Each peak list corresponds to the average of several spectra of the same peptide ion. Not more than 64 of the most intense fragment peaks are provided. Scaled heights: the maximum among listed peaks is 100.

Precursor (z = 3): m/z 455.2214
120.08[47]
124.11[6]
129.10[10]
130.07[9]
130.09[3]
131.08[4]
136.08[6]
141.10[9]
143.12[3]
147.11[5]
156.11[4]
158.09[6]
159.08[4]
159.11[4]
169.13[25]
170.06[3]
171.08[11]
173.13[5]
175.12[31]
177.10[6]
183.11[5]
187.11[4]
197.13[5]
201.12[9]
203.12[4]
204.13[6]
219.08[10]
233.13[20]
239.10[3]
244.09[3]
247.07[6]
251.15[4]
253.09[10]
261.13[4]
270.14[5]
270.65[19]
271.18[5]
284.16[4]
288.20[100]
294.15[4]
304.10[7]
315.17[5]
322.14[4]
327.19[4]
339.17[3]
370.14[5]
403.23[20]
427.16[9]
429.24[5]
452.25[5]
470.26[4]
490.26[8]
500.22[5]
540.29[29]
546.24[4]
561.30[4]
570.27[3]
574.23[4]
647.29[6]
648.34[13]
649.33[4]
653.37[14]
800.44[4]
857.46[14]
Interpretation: M(+15.99)LDMGFIHDIR
Confidence: leaning, 80%
Other possibilities: MLDM(+15.99)GFIHDIR - doubtful, 15%
These differ only in where the modification sits.
Source protein: ATP-dependent RNA helicase RhlE (rhlE, P25888)
Residues: 161-171
Organism: Escherichia coli
Fragment matches for the leading candidate:
- 175.12: y1 +R
- 288.20: y2 +I
- 403.23: y3 +D
- 540.29: y4 +H
- 270.65: y4 2+
- 653.37: y5 +I
- 327.19: y5 2+
- 800.44: y6 +F
- 857.46: y7 +G
- 429.24: y7 2+
- 261.13: b2 +M(+15.99)L
- 158.09: y1-NH3
- 271.18: y2-NH3
- 197.13: b2-CH4SO
- 500.22: b5-CH4SO
- 647.29: b6-CH4SO
- 233.13: a2
- 219.08: internal-DM-CO
- 247.07: internal-DM
- 251.15: internal-IH
- 253.09: internal-HD
- 304.10: internal-DMG
- 120.08: Imm-F

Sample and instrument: Taxon: Escherichia coli. Precursor fragmentation: HCD.